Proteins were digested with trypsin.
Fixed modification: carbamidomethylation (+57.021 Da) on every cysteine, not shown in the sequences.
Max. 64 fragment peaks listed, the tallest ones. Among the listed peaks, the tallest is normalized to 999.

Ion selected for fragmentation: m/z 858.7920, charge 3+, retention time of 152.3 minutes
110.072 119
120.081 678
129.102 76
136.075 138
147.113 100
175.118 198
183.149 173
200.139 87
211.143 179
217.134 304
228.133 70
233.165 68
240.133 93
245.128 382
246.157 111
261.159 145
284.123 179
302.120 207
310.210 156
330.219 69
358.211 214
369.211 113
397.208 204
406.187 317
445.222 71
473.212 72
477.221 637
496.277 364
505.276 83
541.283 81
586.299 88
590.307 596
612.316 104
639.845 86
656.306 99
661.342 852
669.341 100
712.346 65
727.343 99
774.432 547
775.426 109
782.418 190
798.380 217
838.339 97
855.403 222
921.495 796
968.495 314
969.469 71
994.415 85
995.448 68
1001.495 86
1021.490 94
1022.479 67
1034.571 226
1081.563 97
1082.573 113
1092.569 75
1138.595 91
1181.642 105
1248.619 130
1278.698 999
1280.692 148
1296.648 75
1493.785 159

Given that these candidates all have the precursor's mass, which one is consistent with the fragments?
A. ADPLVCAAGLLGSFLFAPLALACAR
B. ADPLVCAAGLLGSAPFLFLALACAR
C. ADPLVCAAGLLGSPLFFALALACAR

Selected: B, ADPLVCAAGLLGSAPFLFLALACAR. The b and y ion matches total 18 for A, 24 for B and 18 for C.

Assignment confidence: very strong, 99%
Peak identities:
120.081: Imm-F
175.118: y1
183.149: PL-CO internal
211.143: PL internal
217.134: PF-CO internal
233.165: FL-CO internal
245.128: PF internal
246.157: y2
261.159: FL internal
284.123: b3
310.210: PLV internal
358.211: PFL internal
369.211: a4
397.208: b4
406.187: y3
477.221: y4
496.277: b5
505.276: PFLF internal
541.283: PLVCA internal
590.307: y5
612.316: PLVCAA internal
639.845: y11²⁺
656.306: b6
661.342: y6
727.343: b7
774.432: y7
798.380: b8
855.403: b9
921.495: y8
968.495: b10
1034.571: y9
1081.563: b11
1082.573: b11 iso1
1138.595: b12
1181.642: y10
1278.698: y11
1296.648: b14
1493.785: y14